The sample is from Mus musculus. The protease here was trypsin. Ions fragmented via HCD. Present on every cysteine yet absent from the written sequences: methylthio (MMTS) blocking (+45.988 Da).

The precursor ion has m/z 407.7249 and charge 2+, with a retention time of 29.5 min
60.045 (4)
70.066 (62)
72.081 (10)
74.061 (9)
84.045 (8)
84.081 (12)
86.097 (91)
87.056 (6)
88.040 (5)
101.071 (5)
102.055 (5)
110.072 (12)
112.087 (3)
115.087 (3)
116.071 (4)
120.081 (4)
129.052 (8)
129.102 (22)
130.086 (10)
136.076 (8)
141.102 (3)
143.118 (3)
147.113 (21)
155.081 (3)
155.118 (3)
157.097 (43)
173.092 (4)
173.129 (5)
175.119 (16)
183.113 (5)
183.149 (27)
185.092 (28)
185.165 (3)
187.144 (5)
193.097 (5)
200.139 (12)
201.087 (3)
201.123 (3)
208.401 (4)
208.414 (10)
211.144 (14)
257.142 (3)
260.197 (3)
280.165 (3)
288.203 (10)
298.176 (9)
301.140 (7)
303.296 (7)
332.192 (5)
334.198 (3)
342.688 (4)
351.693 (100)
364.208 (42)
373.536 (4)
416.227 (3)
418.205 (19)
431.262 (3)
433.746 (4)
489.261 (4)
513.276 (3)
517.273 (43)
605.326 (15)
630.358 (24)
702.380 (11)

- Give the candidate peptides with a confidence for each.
  - SPIVNER | 0.95

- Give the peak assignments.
  y1 = 175.119; y3 = 418.205; y4 = 517.273; y5 = 630.358; y6^2+ = 364.208; b2 = 185.092; b3 = 298.176; b3-H2O = 280.165; a1 = 60.045; a2 = 157.097; int. PI-CO = 183.149; int. PI = 211.144; Imm-P = 70.066; Imm-V = 72.081; Imm-E-H2O = 84.045; Imm-L/I = 86.097; Imm-N = 87.056; Imm-E = 102.055; Imm-R-NH3 = 112.087

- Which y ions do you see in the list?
  y1, y3, y4, y5 and y6.

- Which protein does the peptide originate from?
  Serine/threonine-protein kinase PRP4 homolog (Prp4k, Q61136), residues 278 to 284 (other genes whose proteins hold it: 1).

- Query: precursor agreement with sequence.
  With a calculated m/z of 407.7245, the error comes to +1.0 ppm.

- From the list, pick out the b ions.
  b2 and b3.